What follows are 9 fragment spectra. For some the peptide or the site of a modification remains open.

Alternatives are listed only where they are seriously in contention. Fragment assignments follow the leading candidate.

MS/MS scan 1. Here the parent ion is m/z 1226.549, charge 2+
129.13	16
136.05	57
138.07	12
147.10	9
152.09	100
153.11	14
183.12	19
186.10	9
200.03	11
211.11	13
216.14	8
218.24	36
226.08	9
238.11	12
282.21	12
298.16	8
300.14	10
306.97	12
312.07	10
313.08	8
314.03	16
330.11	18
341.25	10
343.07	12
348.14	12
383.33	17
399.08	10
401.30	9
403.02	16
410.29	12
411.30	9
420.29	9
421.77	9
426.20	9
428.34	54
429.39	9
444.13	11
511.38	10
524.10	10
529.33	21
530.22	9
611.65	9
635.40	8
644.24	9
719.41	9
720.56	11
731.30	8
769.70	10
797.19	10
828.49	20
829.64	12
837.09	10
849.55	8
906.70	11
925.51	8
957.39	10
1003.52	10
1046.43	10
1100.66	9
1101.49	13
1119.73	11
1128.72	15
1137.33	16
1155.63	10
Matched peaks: no assignments
Candidates, best first: no peptide assigned
Measured neutral mass: 2451.083 Da

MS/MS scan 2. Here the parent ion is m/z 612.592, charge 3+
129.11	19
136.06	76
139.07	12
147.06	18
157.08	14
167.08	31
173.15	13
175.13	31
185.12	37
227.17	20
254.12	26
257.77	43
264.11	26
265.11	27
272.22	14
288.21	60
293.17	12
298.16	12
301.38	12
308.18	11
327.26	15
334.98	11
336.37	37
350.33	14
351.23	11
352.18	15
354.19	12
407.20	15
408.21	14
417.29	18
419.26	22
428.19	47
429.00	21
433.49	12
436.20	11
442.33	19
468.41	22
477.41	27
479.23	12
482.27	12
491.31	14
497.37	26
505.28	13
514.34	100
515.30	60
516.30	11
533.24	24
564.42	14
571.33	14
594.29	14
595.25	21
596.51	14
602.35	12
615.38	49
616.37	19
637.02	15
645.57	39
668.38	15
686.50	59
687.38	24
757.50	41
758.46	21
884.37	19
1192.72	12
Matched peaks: a2 (157.08), b2-18 (167.08), y1 (175.13), b2 (185.12), b3-98 (254.12), y4^2+ (257.77), y2 (288.21), y5^2+ (308.18), b3 (352.18), y3 (417.29), y8^2+ (428.19), y4 (514.34), b12-18^2+ (602.35), y5 (615.38), y5 M+1 (616.37), y13-98^2+ or y12^2+ (645.57), y6-18 (668.38), y6 (686.50), y6 M+1 (687.38), y7 (757.50), y7 M+1 (758.46), b9-98 (884.37)
Candidates, best first:
1. SPS[Phospho]PPPDGS[Phospho]PAATPEIR, probability 55%
2. S[Phospho]PSPPPDGS[Phospho]PAATPEIR, probability 40%
The peaks do not settle the modification site.
Measured neutral mass: 1834.754 Da

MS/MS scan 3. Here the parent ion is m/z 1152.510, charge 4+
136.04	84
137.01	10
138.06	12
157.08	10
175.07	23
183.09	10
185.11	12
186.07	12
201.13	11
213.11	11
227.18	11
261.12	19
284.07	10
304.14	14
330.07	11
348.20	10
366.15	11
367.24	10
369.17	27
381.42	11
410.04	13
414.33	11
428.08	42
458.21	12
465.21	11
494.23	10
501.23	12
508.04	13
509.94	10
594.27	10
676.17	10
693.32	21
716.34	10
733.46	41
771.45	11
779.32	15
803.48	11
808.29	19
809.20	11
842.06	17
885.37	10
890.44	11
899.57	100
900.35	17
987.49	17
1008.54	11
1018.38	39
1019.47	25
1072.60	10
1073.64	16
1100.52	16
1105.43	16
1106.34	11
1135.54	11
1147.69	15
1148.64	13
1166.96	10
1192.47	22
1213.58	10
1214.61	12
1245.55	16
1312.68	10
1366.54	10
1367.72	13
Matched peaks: no assignments
Candidates, best first: unidentified
Measured neutral mass: 4606.011 Da

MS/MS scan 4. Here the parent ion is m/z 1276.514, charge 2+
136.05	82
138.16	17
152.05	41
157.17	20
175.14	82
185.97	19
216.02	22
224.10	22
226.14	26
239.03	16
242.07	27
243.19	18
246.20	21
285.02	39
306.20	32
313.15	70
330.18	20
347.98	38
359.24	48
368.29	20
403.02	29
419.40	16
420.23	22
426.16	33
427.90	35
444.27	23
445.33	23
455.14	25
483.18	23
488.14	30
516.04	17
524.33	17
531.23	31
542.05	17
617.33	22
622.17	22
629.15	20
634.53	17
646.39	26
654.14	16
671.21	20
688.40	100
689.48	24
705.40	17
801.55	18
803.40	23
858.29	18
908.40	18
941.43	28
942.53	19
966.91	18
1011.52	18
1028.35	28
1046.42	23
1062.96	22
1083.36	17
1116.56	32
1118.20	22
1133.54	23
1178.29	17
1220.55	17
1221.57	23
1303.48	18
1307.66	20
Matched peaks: no assignments
Candidates, best first: no peptide assigned
Measured neutral mass: 2551.013 Da

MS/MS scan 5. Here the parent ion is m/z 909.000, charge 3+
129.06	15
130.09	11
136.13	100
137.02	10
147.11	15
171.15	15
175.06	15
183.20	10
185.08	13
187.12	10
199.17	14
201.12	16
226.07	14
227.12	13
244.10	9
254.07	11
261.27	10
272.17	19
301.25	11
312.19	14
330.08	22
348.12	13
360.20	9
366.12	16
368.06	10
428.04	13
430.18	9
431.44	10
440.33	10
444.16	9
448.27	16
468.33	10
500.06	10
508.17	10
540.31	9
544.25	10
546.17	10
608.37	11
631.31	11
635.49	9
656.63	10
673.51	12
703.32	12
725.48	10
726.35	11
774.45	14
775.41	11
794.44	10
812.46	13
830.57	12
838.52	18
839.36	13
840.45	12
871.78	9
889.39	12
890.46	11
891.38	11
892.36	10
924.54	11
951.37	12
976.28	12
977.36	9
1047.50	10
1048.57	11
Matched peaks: y1 (175.06), y2-18 (244.10), b3-18 (348.12), b3 (366.12), y4-18 (430.18), y4 (448.27), y7-98 (703.32), y9-98 (889.39), b8 (951.37), y10-98 (976.28), y10-98 M+1 (977.36)
Candidates, best first:
1. IHDLEDDLEMS[Phospho]SDASDAS[Phospho]GEEGSR, probability 25%
2. IHDLEDDLEMSS[Phospho]DASDAS[Phospho]GEEGSR, probability 25%
3. IHDLEDDLEMS[Phospho]SDASDASGEEGS[Phospho]R, probability 25%
4. IHDLEDDLEMSS[Phospho]DASDASGEEGS[Phospho]R, probability 20%
The peaks do not settle the modification site.
Measured neutral mass: 2723.978 Da

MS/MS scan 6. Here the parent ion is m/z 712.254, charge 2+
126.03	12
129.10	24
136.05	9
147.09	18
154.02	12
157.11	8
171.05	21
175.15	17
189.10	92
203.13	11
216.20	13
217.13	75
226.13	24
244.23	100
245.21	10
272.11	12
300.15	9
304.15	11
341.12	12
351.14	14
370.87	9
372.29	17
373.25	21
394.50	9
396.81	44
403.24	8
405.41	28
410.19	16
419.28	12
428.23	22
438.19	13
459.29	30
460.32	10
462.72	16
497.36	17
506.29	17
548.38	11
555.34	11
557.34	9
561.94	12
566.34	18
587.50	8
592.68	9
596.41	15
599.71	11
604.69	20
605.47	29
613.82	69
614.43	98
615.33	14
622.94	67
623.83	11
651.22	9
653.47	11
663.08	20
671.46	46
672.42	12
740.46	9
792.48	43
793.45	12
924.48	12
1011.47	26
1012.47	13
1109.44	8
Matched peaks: y1-18 (129.10), y1 (147.09), a2 (189.10), b2 (217.13), y2-18 (226.13), y2 (244.23), b3 (304.15), y7-98^2+ (370.87), y3 (372.29), b4 (419.28), y4 (459.29), y4 M+1 (460.32), y5-17 (557.34), y6 (671.46), y6 M+1 (672.42), y7-98 (740.46), y10-98 (1109.44)
Candidates, best first:
1. SESDS[Phospho]S[Phospho]PDSKPK, probability 85%
2. SES[Phospho]DSS[Phospho]PDSKPK, probability 15%
The peaks do not settle the modification site.
PTMs: phosphorylation on S5 and phosphorylation on S6; Calculated mass: 1422.4953 Da; Measured neutral mass: 1422.493 Da

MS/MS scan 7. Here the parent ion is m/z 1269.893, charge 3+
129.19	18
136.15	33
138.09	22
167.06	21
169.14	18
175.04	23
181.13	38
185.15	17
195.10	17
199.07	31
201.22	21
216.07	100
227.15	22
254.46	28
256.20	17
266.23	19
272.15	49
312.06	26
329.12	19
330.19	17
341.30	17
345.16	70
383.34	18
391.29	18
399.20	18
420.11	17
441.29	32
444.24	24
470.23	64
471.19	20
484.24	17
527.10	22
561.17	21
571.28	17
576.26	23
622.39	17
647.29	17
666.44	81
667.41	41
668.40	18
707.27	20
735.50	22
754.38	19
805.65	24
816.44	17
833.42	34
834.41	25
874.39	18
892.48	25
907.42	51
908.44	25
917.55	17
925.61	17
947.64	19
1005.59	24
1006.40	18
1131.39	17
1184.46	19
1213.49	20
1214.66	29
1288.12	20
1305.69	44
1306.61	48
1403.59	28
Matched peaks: no assignments
Candidates, best first: none found
Measured neutral mass: 3806.657 Da

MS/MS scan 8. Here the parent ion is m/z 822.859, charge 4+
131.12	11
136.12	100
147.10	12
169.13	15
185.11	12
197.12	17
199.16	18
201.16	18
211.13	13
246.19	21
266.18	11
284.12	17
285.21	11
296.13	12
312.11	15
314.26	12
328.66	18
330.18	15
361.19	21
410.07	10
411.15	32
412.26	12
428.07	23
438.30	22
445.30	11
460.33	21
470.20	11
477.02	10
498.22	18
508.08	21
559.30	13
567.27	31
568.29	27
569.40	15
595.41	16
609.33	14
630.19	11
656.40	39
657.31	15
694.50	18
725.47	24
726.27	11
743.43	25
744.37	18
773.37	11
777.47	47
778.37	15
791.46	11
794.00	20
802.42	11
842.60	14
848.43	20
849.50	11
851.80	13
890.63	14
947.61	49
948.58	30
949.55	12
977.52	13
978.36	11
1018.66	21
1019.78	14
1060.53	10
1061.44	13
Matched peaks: no assignments
Candidates, best first: unknown
Measured neutral mass: 3287.407 Da

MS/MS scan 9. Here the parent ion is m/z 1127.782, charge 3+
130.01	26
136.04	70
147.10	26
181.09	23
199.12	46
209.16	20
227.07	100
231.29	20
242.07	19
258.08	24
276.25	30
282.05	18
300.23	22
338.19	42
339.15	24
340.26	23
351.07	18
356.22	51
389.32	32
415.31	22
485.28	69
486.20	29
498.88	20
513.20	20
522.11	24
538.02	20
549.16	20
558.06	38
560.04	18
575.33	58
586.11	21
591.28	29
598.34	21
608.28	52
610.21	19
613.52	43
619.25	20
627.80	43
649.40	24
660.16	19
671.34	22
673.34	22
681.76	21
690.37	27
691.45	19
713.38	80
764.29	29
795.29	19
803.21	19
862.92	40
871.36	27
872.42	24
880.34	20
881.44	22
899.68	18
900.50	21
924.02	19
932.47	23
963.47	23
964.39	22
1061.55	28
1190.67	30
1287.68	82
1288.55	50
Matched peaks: no assignments
Candidates, best first: not identified
Measured neutral mass: 3380.324 Da

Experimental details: Organism(s): Mus musculus. Instrument | Orbitrap Fusion Lumos. Fragment m/z values are accurate only to about 0.5.